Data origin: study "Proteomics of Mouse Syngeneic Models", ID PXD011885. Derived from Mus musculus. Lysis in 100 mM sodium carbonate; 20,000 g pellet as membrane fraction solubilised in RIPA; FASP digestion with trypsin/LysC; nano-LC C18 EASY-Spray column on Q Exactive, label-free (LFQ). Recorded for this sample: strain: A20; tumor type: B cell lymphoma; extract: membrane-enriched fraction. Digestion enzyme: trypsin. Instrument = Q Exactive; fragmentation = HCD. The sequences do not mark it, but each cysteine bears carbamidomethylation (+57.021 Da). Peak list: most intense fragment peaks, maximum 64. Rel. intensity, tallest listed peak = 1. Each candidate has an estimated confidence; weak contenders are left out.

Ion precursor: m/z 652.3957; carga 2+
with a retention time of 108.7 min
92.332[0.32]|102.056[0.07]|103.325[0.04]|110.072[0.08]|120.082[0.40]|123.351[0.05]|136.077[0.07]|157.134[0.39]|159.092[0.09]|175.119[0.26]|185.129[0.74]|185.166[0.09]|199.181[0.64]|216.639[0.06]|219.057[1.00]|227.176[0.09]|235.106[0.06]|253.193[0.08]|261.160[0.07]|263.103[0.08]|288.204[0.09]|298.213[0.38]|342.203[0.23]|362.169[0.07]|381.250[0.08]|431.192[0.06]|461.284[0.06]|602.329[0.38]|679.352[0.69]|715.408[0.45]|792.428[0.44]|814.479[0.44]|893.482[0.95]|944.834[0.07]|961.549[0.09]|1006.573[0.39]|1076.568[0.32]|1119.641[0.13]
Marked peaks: y1 = 175.119, y6 = 679.352, y7 = 792.428, y8 = 893.482, y9 = 1006.573, y10 = 1119.641, b2 = 185.129, b3 = 298.213, a2 = 157.134, int LL-CO = 199.181, int LL = 227.176, Imm-Y = 136.077
What it could be:
#1 ALLLTLGNLGYR (0.99)
Calculated monoisotopic mass: 1302.7660 Da | Share of listed intensity explained: 52% | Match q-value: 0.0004 | Precursor neutral mass: 1302.777 Da | Order taken from the database: A1-L2, G7-Y11